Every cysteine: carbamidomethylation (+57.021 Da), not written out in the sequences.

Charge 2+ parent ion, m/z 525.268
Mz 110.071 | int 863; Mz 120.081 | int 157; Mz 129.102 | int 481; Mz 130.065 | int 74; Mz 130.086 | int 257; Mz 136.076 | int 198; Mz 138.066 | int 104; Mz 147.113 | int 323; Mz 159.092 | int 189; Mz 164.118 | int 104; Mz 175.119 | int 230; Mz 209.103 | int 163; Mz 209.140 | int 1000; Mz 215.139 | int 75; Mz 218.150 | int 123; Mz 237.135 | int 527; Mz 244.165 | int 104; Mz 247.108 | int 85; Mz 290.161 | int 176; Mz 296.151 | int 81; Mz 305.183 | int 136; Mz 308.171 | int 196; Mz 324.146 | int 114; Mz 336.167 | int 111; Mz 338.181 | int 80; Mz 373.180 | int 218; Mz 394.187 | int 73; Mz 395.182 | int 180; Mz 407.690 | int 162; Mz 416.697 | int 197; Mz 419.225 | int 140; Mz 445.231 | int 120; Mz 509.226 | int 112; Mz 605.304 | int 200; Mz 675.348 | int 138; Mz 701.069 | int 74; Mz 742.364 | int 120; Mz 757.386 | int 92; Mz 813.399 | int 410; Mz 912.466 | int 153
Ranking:
1. HVAHWNSAK: 99%
Formula: C47H68N16O12
Explained intensity: 80%
Protein match: Carbonic anhydrase 1 (CA1, P00915)
Protein positions: 120-128
Protein's organism: Homo sapiens
Precursor neutral mass: 1048.521 Da
Peak labels: 209.140 [a(2)], 110.071 [imm. H], 237.135 [b(2)], 129.102 [y(1)-H2O], 813.399 [y(7)], 147.113 [y(1)], 130.086 [y(1)-NH3], 373.180 [b(6)++], 605.304 [y(5)], 416.697 [b(7)++], 308.171 [b(3)], 159.092 [imm. W], 395.182 [int AHW], 290.161 [b(3)-H2O], 209.103 [int AH], 407.690 [b(7)-H2O++], 912.466 [y(8)], 419.225 [y(4)], 305.183 [y(3)], 218.150 [y(2)], 742.364 [y(6)], 445.231 [b(4)], 324.146 [int HW], 509.226 [int AHWN], 296.151 [int HW-CO]

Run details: Species of origin: Homo sapiens. The sample: clinical group: histologically normal; time: adult; material: colon; extract: basic reversed-phase peptide fractionation; method: basic reversed-phase fractionation, LTQ Orbitrap Elite; fraction: 13. The method of fragmentation was HCD.